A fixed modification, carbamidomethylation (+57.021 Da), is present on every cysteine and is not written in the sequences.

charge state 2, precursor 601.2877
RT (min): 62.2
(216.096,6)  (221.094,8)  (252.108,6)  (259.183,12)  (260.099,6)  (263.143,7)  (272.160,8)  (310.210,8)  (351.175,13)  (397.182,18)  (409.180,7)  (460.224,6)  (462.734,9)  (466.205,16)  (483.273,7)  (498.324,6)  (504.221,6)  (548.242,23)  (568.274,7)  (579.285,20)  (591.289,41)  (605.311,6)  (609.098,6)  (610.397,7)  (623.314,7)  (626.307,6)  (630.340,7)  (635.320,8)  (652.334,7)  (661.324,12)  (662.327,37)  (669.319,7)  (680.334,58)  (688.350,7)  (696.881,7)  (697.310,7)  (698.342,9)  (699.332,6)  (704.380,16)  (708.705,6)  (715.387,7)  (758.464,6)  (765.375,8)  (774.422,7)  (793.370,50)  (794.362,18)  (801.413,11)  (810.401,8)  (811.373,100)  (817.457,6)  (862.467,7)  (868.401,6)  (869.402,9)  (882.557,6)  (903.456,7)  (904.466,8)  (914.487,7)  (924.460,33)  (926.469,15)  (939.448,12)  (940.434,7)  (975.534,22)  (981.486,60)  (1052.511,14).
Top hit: GGHVDLTMLGAM
Chance of being right: 99%
Elemental formula: C50H84N14O16S2
Theoretical neutral mass: 1200.5631 Da
Intensity explained: 51%
Backbone bonds with an ion: 9 of 11
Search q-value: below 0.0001
From protein: Succinyl-CoA:3-ketoacid coenzyme A transferase 1, mitochondrial (OXCT1, P55809)
Protein positions: 391-402
Precursor neutral mass: 1200.561 Da
Peptide ends: one end was not made by the enzyme
Fragment annotation: 811.37 is b8; 981.49 is b10; 680.33 is b7; 793.37 is b8-H2O; 662.33 is b7-H2O; 924.46 is b9; 579.29 is b6; 397.18 is b8-H2O 2+; 466.21 is b5; 1052.51 is b11; 351.18 is b4; 462.73 is b9 2+; 221.09 is y2; 409.18 is internal-GHVD; 652.33 is a7; 252.11 is b3

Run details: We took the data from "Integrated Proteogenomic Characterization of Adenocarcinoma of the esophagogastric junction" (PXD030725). The origin of the sample is Homo sapiens. The sample: material: esophagogastric junction tissue. Digest: trypsin. Spectra from autoflex.